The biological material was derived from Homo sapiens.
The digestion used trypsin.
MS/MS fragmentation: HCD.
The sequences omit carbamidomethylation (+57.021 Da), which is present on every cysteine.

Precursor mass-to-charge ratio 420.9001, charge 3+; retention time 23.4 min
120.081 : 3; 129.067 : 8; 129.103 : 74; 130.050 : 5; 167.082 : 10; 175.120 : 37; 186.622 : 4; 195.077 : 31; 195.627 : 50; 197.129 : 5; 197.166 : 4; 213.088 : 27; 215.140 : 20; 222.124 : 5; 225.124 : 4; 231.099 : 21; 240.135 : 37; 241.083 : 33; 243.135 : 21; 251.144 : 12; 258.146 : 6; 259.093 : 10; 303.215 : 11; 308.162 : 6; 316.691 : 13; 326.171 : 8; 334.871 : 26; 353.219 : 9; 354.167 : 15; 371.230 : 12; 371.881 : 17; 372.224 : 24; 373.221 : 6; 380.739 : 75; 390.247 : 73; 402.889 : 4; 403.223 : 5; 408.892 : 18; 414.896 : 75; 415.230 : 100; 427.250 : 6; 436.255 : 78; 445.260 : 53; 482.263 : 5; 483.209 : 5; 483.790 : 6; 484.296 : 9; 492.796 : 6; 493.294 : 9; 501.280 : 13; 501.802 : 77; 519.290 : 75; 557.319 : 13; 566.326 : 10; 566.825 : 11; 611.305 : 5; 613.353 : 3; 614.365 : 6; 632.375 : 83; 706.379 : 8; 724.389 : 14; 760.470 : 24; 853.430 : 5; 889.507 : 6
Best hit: EELEKLESKR, 99%
Mass error: +5.0 ppm
Backbone bonds with an ion: 9 of 9
Order not shown by the fragments: none
Fragment matches:
175.120	y1
303.215	y2
390.247	y3
195.627	y3^2
519.290	y4
632.375	y5
316.691	y5^2
760.470	y6
380.739	y6^2
889.507	y7
445.260	y7^2
501.802	y8^2
334.871	y8^3
566.326	y9^2
259.093	b2
373.221	y3-NH3
186.622	y3-H2O^2
501.280	y4-H2O
251.144	y4-H2O^2
614.365	y5-H2O
372.224	y6-NH3^2
436.255	y7-H2O^2
492.796	y8-H2O^2
493.294	y8-NH3^2
557.319	y9-H2O^2
241.083	b2-H2O
354.167	b3-H2O
483.209	b4-H2O
611.305	b5-H2O
724.389	b6-H2O
853.430	b7-H2O
231.099	a2
414.896	parent-H2O^3
215.140	int. EL-CO
225.124	int. EL-H2O
240.135	int. EK-H2O
243.135	int. EL
258.146	int. EK
353.219	int. LEK-H2O
371.230	int. LEK
415.230	parent-H2O^3+i
566.825	y9^2+i